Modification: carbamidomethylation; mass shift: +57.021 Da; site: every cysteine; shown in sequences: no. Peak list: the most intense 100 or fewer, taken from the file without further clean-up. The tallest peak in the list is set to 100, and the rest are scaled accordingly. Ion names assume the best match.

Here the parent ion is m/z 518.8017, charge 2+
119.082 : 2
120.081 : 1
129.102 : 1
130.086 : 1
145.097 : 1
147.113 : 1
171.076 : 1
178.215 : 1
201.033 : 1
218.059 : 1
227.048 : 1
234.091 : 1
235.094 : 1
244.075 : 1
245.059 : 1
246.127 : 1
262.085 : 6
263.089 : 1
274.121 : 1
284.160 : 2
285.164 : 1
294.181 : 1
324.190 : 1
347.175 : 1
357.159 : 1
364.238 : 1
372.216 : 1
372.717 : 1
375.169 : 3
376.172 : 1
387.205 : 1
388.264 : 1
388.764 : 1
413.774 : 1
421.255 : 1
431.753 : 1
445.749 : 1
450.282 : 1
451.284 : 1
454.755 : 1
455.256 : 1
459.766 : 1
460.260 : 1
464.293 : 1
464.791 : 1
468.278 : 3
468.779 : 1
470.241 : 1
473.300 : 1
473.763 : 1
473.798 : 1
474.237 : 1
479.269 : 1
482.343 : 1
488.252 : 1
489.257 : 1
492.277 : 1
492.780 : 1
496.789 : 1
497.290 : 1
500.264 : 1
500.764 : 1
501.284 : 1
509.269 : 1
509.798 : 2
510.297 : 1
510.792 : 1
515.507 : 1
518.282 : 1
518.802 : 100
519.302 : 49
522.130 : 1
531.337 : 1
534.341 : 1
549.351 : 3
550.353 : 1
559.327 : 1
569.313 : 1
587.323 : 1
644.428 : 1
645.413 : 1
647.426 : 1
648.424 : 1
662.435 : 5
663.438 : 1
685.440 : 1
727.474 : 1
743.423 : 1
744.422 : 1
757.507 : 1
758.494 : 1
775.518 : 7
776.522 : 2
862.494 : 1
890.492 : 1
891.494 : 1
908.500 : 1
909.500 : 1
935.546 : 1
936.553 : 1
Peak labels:
- 147.113: y_1 +K
- 294.181: y_2 +F
- 450.282: y_3 +R
- 549.351: y_4 +V
- 662.435: y_5 +L
- 775.518: y_6 +L
- 388.264: y_6++
- 935.546: y_7 +C
- 468.278: y_7++
- 262.085: b_2 +TC
- 375.169: b_3 +L
- 488.252: b_4 +L
- 587.323: b_5 +V
- 743.423: b_6 +R
- 372.216: b_6++
- 890.492: b_7 +F
- 445.749: b_7++
- 129.102: y_1-H2O
- 130.086: y_1-NH3
- 531.337: y_4-H2O
- 645.413: y_5-NH3
- 758.494: y_6-NH3
- 459.766: y_7-NH3++
- 244.075: b_2-H2O
- 357.159: b_3-H2O
- 470.241: b_4-H2O
- 569.313: b_5-H2O
- 234.091: a_2
- 347.175: a_3
- 460.260: a_4
- 559.327: a_5
- 862.494: a_7
- 509.798: precursor-H2O++
- 518.802: precursor++
- 246.127: CL-CO internal
- 274.121: CL internal
- 387.205: CLL internal
- 482.343: LLVR internal
- 120.081: F immonium
- 235.094: a_2 isotope
- 263.089: b_2 isotope
- 372.717: b_6++ isotope
- 376.172: b_3 isotope
- 388.764: y_6++ isotope
- 451.284: y_3 isotope
- 468.779: y_7++ isotope
- 489.257: b_4 isotope
- 510.297: precursor-H2O++ isotope
- 519.302: precursor++ isotope
- 550.353: y_4 isotope
- 663.438: y_5 isotope
- 744.422: b_6 isotope
- 776.522: y_6 isotope
- 891.494: b_7 isotope
- 936.553: y_7 isotope
What it could be:
1. TCLLVRFK: 0.99
PTMs: only the fixed ones | Error: -1.0 ppm | Matched intensity: 95% | Backbone bonds with an ion: 7 of 7 | Measured neutral mass: 1035.589 Da

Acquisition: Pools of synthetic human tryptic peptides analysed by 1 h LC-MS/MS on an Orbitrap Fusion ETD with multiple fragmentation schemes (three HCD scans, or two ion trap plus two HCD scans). Recorded for this sample: run type: standard. Fragmented by HCD. The sample consists of synthetic peptides.